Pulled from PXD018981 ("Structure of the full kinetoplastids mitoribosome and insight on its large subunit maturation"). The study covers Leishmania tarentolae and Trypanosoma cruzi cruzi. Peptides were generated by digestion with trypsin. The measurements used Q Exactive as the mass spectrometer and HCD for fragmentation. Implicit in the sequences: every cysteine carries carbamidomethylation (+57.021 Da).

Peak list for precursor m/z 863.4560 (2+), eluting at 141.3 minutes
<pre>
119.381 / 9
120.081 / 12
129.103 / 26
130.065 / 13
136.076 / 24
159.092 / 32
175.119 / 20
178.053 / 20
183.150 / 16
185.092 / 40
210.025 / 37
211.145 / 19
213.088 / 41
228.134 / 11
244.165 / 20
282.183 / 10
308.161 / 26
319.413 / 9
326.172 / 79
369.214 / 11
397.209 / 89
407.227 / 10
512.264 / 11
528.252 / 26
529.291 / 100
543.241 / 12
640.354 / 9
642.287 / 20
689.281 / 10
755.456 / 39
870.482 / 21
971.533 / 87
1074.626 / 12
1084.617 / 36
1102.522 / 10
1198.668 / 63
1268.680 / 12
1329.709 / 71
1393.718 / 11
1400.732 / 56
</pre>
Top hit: DPLAMNITDLLPAWR
Confidence: firm, 99%
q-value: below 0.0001
Organism: Leishmania tarentolae
Fragment assignments:
m/z 159.09: imm W
m/z 175.12: y1
m/z 183.15: internal-PL-CO
m/z 185.09: a2
m/z 211.15: internal-PL
m/z 213.09: b2
m/z 228.13: internal-NI
m/z 282.18: internal-PLA
m/z 308.16: b3-H2O
m/z 326.17: b3
m/z 369.21: a4
m/z 397.21: b4
m/z 512.26: y4-NH3
m/z 528.25: b5
m/z 529.29: y4
m/z 640.35: internal-PLAMNI
m/z 642.29: b6
m/z 755.46: y6
m/z 870.48: y7
m/z 971.53: y8
m/z 1084.62: y9
m/z 1198.67: y10
m/z 1329.71: y11
m/z 1400.73: y12